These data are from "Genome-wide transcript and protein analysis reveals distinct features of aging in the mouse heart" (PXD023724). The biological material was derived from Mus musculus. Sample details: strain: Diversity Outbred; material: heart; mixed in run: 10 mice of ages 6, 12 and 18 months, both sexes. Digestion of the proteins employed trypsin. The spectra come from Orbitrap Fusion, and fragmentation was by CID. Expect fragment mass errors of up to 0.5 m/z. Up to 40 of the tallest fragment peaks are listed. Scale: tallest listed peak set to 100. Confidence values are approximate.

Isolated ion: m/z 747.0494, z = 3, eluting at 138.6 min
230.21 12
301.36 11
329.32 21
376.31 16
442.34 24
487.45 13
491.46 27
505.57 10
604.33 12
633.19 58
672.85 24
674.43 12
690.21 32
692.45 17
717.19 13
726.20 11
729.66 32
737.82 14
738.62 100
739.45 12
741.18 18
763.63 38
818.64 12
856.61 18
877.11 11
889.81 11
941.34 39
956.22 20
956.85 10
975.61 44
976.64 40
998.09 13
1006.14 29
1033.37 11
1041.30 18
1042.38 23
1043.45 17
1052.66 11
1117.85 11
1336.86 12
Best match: [+229.1629]-VLSYAPGPLDNDMQQLAR + a sodium ion in place of a proton (+21.982 Da) (site open)
Estimated confidence: about even
Lower-ranked matches: none in contention
Fragment ions: 738.62 b12-H2O^2 or y13^2, 633.19 b10^2, 975.61 y8, 941.34 b15^2, 763.63 b5, 690.21 b11^2, 442.34 b2, 329.32 b1, 956.22 y17^2, 741.18 precursor-H2O^3, 692.45 b4, 487.45 y4, 604.33 y10-H2O^2, 674.43 b4-H2O, 301.36 a1, 877.11 b14^2, 1033.37 b17^2